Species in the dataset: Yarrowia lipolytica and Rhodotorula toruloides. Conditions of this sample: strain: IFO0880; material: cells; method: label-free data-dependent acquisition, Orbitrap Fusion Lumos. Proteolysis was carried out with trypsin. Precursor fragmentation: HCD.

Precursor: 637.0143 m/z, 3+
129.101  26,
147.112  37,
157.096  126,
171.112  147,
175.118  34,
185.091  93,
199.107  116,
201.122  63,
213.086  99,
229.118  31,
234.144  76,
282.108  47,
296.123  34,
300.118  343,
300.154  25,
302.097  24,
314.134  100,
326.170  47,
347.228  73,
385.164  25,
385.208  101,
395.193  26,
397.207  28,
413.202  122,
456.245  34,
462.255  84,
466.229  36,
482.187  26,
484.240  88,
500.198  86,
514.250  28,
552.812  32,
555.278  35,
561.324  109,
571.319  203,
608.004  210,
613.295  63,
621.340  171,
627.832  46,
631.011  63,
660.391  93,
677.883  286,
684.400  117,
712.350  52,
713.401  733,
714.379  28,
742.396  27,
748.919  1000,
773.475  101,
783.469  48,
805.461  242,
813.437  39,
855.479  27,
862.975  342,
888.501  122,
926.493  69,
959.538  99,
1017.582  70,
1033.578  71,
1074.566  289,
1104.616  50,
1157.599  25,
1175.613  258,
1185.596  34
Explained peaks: none made
Peptide call: no reliable match